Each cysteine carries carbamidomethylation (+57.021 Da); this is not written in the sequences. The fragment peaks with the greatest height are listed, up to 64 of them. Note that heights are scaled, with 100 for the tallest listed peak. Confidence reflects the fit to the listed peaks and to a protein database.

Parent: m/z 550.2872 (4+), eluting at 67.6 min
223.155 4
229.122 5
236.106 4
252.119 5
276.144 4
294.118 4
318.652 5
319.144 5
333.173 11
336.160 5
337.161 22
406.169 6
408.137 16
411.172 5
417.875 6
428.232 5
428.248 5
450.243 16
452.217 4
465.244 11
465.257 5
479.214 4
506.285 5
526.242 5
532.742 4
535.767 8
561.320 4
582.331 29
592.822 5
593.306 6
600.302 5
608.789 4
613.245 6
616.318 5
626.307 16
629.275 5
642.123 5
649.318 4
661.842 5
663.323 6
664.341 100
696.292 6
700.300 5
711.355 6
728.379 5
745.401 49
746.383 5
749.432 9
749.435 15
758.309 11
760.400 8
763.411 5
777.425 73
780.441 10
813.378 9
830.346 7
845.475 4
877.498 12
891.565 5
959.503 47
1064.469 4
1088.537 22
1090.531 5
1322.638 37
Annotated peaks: b3 at 337.16 | y10 3+ at 417.88 | y4-NH3 at 428.25 | b4 at 450.24 | int. HLVD at 465.24 | b9-H2O 2+ at 465.26 | y9-H2O 2+ at 535.77 | y5 at 582.33 | y10 2+ at 626.31 | b6 at 664.34 | y12 2+ at 711.36 | y6-NH3 at 728.38 | y6 at 745.40 | a7 at 749.43 | b7-NH3 at 760.40 | b7 at 777.43 | y8 at 959.50 | y9 at 1088.54 | y11 at 1322.64
Sequences that fit:
1. AQHLVDIVAYEDVYHNAIK - high
Calculated mass: 2197.1168 Da
Error: +1.3 ppm
Matched intensity: 64%
Protein: Protease-4 (SAMN05444388_101194, A0A1M5G010)
Residues: 250-268
Taxon: Flavobacterium johnsoniae
Observed mass: 2197.120 Da
Residues whose order the peaks leave open: A1-H3, V5-D6, D12-V13, H15-K19

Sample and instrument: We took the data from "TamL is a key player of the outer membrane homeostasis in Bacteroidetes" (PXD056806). Sample origin: Flavobacterium johnsoniae. Conditions of this sample: medium: CYE medium. Digestion enzyme: trypsin. Data were collected on timsTOF Pro.